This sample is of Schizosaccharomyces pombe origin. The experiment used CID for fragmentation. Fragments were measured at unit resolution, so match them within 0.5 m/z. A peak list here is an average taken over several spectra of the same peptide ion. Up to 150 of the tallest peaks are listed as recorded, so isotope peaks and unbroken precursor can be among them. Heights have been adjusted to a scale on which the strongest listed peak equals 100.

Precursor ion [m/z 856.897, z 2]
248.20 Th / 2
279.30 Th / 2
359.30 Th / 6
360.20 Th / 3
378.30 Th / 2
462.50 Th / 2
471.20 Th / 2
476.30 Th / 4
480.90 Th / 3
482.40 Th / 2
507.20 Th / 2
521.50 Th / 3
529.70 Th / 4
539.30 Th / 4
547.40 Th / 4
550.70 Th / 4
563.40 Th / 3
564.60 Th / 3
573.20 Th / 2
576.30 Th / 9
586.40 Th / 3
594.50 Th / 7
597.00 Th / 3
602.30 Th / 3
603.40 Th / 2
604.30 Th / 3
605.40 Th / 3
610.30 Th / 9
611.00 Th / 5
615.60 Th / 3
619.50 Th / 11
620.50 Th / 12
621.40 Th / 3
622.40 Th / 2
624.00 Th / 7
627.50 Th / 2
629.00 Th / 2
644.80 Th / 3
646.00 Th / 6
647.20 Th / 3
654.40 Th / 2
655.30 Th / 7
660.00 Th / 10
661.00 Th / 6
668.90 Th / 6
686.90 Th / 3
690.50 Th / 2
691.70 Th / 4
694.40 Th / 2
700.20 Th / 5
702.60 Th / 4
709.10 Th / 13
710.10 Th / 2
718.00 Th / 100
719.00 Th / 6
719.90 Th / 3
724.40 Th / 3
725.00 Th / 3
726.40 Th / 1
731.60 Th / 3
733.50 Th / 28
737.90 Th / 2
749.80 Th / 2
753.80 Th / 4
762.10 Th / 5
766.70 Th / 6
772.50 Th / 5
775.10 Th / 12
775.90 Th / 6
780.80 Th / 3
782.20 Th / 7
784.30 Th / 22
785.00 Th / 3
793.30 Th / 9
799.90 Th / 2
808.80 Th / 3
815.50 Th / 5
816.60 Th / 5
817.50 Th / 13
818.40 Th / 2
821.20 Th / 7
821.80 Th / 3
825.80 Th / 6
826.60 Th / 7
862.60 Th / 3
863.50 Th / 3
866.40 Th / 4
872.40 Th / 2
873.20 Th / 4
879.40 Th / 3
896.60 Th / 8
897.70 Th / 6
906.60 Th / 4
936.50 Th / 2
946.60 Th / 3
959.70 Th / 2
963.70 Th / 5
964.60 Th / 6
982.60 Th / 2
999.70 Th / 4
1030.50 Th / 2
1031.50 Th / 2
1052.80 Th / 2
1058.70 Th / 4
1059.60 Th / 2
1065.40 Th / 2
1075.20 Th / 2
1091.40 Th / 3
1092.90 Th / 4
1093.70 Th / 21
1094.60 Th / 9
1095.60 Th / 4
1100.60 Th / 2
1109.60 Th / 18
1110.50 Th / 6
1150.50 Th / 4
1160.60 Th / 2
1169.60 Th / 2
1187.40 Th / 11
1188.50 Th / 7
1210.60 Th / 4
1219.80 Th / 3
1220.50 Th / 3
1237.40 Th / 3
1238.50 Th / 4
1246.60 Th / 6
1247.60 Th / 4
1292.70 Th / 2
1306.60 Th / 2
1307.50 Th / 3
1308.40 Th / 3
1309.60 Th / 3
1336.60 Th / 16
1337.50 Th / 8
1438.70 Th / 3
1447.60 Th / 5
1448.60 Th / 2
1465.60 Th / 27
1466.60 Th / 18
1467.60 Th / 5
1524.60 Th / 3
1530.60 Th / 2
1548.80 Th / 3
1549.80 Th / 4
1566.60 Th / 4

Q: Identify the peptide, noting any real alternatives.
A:
* YDSTHGRFEGSVETK | confident

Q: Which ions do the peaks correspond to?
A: 248.20 y2, 476.30 y4, 563.40 y5, 620.50 y6, 896.60 y8, 1109.60 y10, 718.00 y13++, 279.30 b2, 604.30 b5, 817.50 b7, 964.60 b8, 1093.70 b9, 1150.50 b10, 619.50 b11++, 1336.60 b12, 1465.60 b13, 733.50 b13++, 784.30 b14++, 359.30 y3-H2O, 709.10 y13-H2O++, 586.40 b5-H2O, 946.60 b8-H2O, 660.00 b12-H2O++, 1548.80 b14-H2O, 576.30 a5, 621.40 y6 iso1, 818.40 b7 iso1, 1094.60 b9 iso1, 1110.50 y10 iso1, 1337.50 b12 iso1, 1466.60 b13 iso1

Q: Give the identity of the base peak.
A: The ion at m/z 718.00 is y13++, corresponding to the last 13 residues (STHGRFEGSVETK), charge 2+.

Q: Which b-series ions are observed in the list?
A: b2, b5, b7, b8, b9, b10, b11, b12, b13 and b14.